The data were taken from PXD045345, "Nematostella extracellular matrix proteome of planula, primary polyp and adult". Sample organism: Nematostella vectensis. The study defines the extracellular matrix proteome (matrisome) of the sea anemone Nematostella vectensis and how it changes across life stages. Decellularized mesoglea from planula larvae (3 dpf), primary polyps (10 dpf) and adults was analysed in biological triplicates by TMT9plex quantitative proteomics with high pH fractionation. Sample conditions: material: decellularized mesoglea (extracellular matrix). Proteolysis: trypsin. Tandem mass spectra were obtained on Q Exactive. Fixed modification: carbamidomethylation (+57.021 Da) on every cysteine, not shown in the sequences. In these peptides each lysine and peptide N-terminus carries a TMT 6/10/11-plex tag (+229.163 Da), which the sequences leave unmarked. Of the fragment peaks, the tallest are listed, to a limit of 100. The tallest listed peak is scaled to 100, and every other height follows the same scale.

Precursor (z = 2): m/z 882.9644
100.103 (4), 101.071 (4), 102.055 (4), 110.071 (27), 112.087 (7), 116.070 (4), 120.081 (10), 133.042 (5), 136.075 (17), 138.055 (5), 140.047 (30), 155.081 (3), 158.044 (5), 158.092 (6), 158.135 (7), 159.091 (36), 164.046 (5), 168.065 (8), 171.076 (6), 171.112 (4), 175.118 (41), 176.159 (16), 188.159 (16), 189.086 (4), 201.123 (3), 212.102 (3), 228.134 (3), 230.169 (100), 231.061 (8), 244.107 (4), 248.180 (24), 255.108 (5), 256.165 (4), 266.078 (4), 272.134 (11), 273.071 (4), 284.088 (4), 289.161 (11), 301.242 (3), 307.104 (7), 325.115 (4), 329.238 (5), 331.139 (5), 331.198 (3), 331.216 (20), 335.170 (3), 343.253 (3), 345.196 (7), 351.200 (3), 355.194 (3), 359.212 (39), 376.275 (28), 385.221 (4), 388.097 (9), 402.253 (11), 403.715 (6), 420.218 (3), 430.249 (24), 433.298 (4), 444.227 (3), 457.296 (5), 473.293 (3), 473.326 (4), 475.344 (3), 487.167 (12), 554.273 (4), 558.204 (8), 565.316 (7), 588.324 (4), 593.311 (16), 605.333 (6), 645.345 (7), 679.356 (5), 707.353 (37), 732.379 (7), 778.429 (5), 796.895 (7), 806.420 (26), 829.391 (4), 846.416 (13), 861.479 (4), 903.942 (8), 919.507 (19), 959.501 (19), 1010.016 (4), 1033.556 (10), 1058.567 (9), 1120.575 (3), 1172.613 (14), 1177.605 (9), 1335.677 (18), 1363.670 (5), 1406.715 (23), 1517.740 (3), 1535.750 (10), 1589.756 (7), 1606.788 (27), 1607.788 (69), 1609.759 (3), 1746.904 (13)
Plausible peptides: {"EAYNVLNSGWLNR": 0.99}
Elemental formula: C76[13C]4H122N21[15N]O23; Monoisotopic mass: 1763.9158 Da; Mass error: -0.9 ppm; Share of listed intensity explained: 53%; Bond coverage: 12 of 12; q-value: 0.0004; From protein: Kinesin-like protein (NEMVEDRAFT_v1g89335, A7RPV5); Residues: 163-175; Taxon: Nematostella vectensis
Fragment matches:
| m/z | ion |
|---|---|
| 175.118 | y1 |
| 289.161 | y2 |
| 588.324 | y4 |
| 645.345 | y5 |
| 732.379 | y6 |
| 846.416 | y7 |
| 959.501 | y8 |
| 1058.567 | y9 |
| 1172.613 | y10 |
| 1335.677 | y11 |
| 1406.715 | y12 |
| 359.212 | b1 |
| 430.249 | b2 |
| 593.311 | b3 |
| 707.353 | b4 |
| 806.420 | b5 |
| 919.507 | b6 |
| 1033.556 | b7 |
| 1120.575 | b8 |
| 1177.605 | b9 |
| 1363.670 | b10 |
| 158.092 | y1-17 |
| 272.134 | y2-17 |
| 385.221 | y3-17 |
| 829.391 | y7-17 |
| 331.216 | a1 |
| 565.316 | a3 |
| 679.356 | a4 |
| 778.429 | a5 |
| 228.134 | internal LN |
| 244.107 | internal GW |
| 331.139 | internal SGW |
| 102.055 | E immonium |
| 112.087 | R-17 immonium |
| 136.075 | Y immonium |
| 159.091 | W immonium |
| 230.169 | tag ion |